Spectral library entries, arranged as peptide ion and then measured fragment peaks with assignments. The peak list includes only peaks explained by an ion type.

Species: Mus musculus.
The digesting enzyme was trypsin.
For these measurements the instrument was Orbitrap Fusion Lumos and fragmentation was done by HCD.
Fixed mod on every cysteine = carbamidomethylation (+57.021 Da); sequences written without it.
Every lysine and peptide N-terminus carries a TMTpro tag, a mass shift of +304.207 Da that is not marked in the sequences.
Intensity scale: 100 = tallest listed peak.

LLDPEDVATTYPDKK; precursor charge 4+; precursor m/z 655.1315
646.41 <100> <b3>
548.36 <80> <y4^2>
342.13 <51> <DPE internal>
987.53 <47> <b6>
630.39 <20> <y5^2+i>
629.89 <18> <y5^2>
531.38 <16> <b2>
451.32 <16> <y1>
731.44 <15> <y7^2+i>
442.31 <15> <y2^2>
418.30 <13> <b1>
680.91 <12> <y6^2+i>
730.94 <11> <y7^2>
766.95 <11> <y8^2+i>
136.08 <10> <immonium Y>
680.41 <10> <y6^2>
227.10 <9> <PE internal>
766.45 <7> <y8^2>
457.16 <7> <DPED internal>
305.21 <6> <cleaved tag>
499.83 <6> <y3^2>
872.51 <6> <b5>
185.09 <6> <DP-CO internal>
757.95 <5> <y8-H2O^2+i>
1087.60 <5> <b7+i>
1086.60 <5> <b7>
1095.70 <4> <y4>
187.11 <4> <DV-CO internal>
757.45 <4> <y8-H2O^2>
199.11 <4> <PE-CO internal>
366.24 <4> <y4^3+i>
365.91 <3> <y4^3>
1157.64 <3> <b8>
324.12 <3> <DPE-H2O internal>
441.20 <2> <PEDV internal>
213.09 <2> <DP internal>
390.30 <2> <a1>
215.10 <2> <DV internal>
722.43 <2> <y7-H2O^2+i>
173.09 <2> <AT internal>
743.46 <2> <b4>
721.93 <1> <y7-H2O^2>
229.12 <1> <LD internal>
Chance of being right: 0.99

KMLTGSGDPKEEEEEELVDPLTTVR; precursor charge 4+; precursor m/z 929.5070
686.42 <100> <y6>
699.90 <24> <b8^2>
1159.11 <19> <y17^2>
901.47 <9> <b16^3>
801.45 <8> <y7>
175.12 <8> <y1>
1398.79 <7> <b8>
1010.54 <7> <b19^3>
491.33 <6> <b3^2>
1013.61 <5> <y9>
305.21 <5> <cleaved tag>
434.78 <5> <b2^2>
900.52 <5> <y8>
939.17 <5> <b17^3>
858.46 <5> <b15^3>
642.39 <4> <b7^2>
369.26 <4> <b1^2>
815.45 <3> <b14^3>
1142.65 <3> <y10>
541.85 <3> <b4^2>
729.42 <3> <b12^3>
1271.68 <3> <y11>
669.40 <3> <y6-NH3>
476.28 <2> <y4>
772.43 <2> <b13^3>
668.41 <2> <y6-H2O>
1317.17 <2> <y21^2>
925.26 <2> <precursor-NH3^4>
737.52 <2> <b1>
570.36 <2> <b5^2>
1658.82 <2> <y14>
972.20 <2> <b18^3>
274.19 <2> <y2>
459.26 <2> <y4-NH3>
1253.66 <2> <y11-H2O>
1046.54 <2> <PKEEEE internal>
1400.74 <1> <y12>
1529.78 <1> <y13>
613.88 <1> <b6^2>
1082.69 <1> <b4>
Chance of being right: 0.99

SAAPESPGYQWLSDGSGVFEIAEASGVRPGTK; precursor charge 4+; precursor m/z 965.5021
534.32 <100> <b3>
847.45 <89> <b6>
1134.59 <58> <y20^2>
883.49 <46> <y14^2>
760.42 <45> <b5>
446.20 <37> <PGYQ internal>
1033.57 <37> <y18^2>
961.54 <35> <y16^2>
1191.14 <24> <y21^2>
1292.65 <24> <b10>
829.44 <23> <b6-H2O>
159.09 <22> <immonium W>
1001.52 <20> <b8>
1376.78 <20> <y11>
463.28 <19> <b2>
688.90 <19> <y11^2>
1091.08 <19> <y19^2>
1164.59 <18> <b9>
745.44 <17> <y12^2>
136.08 <16> <immonium Y>
809.96 <15> <y13^2>
706.44 <15> <y4>
1176.70 <14> <y9>
392.25 <12> <b1>
1005.06 <11> <y17^2>
819.45 <11> <a6>
1105.67 <11> <y8>
1125.59 <10> <y20-H2O^2>
155.08 <10> <PG internal>
1765.97 <10> <y14>
933.03 <10> <y15^2>
588.86 <9> <y9^2>
318.14 <9> <PGY internal>
1284.18 <8> <y22^2>
1305.75 <8> <y10>
1489.88 <8> <y12>
1136.59 <8> <a9>
653.38 <8> <y10^2>
506.33 <7> <a3>
1618.91 <7> <y13>
632.28 <7> <PGYQW internal>
272.18 <7> <WL-CO internal>
1018.64 <6> <y7>
862.55 <6> <y5>
314.14 <5> <PES internal>
315.15 <5> <QW internal>
292.13 <5> <YQ internal>
242.11 <5> <SPG internal>
287.15 <4> <QW-CO internal>
1182.12 <4> <y21-H2O^2>
451.32 <4> <y1>
509.82 <4> <y7^2>
553.34 <4> <y8^2>
732.42 <4> <a5>
428.23 <4> <QWL internal>
277.12 <4> <FE internal>
745.37 <4> <PGYQWL internal>
296.12 <4> <PES-H2O internal>
305.21 <4> <cleaved tag>
300.17 <3> <WL internal>
1024.56 <3> <y18-H2O^2>
1082.07 <3> <y19-H2O^2>
435.29 <3> <a2>
227.10 <3> <PE internal>
1478.73 <3> <b11>
1339.69 <3> <y23-NH3^2>
845.52 <3> <y5-NH3>
431.77 <3> <y5^2>
Chance of being right: 0.99

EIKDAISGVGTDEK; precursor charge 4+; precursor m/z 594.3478
583.36 <100> <b5^2>
711.93 <78> <b8^2>
547.84 <63> <b4^2>
451.32 <51> <y1>
639.90 <39> <b6^2>
580.36 <36> <y2>
695.39 <25> <y3>
702.92 <24> <b8-H2O^2>
683.42 <20> <b7^2>
418.23 <17> <y5-H2O^2>
761.46 <16> <b9^2>
853.46 <16> <y5>
835.45 <16> <y5-H2O>
490.33 <13> <b3^2>
789.97 <11> <b10^2>
434.26 <11> <b1>
547.34 <10> <b2>
562.35 <10> <y2-H2O>
674.41 <9> <b7-H2O^2>
256.09 <8> <GTD-H2O internal>
217.08 <8> <TD internal>
796.44 <7> <y4>
305.21 <7> <cleaved tag>
245.08 <5> <DE internal>
281.68 <5> <y2-H2O^2>
159.08 <4> <GT internal>
141.07 <3> <GT-H2O internal>
677.38 <3> <y3-H2O>
934.53 <2> <y6-H2O>
1078.57 <2> <y8-H2O>
467.76 <2> <y6-H2O^2>
199.07 <2> <TD-H2O internal>
481.32 <2> <b3-H2O^2>
157.10 <2> <GV internal>
661.42 <2> <IKD internal>
189.09 <2> <TD-CO internal>
339.19 <2> <y3-H2O^2>
274.10 <2> <GTD internal>
991.54 <2> <y7-H2O>
389.72 <2> <y4-H2O^2>
898.01 <2> <b12^2>
496.27 <1> <y7-H2O^2>
778.42 <1> <y4-H2O>
145.06 <1> <SG internal>
240.14 <1> <ISG-H2O internal>
574.35 <1> <b5-H2O^2>
258.14 <1> <ISG internal>
226.16 <1> <y1^2>
Chance of being right: 0.99

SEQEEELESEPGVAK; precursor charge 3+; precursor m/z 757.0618
1036.48 <100> <b6>
775.50 <97> <y5>
522.36 <80> <y2>
451.32 <50> <y1>
778.39 <49> <b4>
907.43 <44> <b5>
649.35 <40> <b3>
155.08 <33> <PG internal>
388.25 <32> <y5^2>
678.45 <32> <y4>
521.29 <23> <b2>
259.09 <21> <EE internal>
1149.56 <17> <b7>
102.06 <16> <immonium E>
254.15 <16> <PGV internal>
621.43 <16> <y3>
241.08 <13> <EE-H2O internal>
1008.48 <11> <a6>
1278.60 <11> <b8>
392.25 <10> <b1>
199.07 <10> <ES-H2O internal>
243.13 <10> <EL internal>
305.21 <9> <cleaved tag>
1018.47 <6> <b6-H2O>
879.44 <6> <a5>
370.12 <6> <EEE-H2O internal>
1347.62 <5> <b9-H2O>
1494.67 <5> <b10>
1476.67 <5> <b10-H2O>
215.14 <5> <EL-CO internal>
225.12 <4> <EL-H2O internal>
1365.63 <4> <b9>
325.19 <4> <PGVA internal>
750.40 <4> <a4>
991.58 <4> <y7>
217.08 <4> <ES internal>
388.13 <4> <EEE internal>
621.36 <3> <a3>
761.37 <3> <b4-NH3>
258.11 <3> <EQ internal>
760.38 <3> <b4-H2O>
631.34 <3> <b3-H2O>
354.17 <2> <EEL-H2O internal>
1019.46 <2> <b6-NH3>
886.53 <2> <y6-H2O>
1131.55 <2> <b7-H2O>
231.10 <2> <EE-CO internal>
372.18 <2> <EEL internal>
889.42 <2> <b5-H2O>
904.54 <2> <y6>
890.41 <2> <b5-NH3>
503.28 <2> <b2-H2O>
493.30 <2> <a2>
Chance of being right: 0.99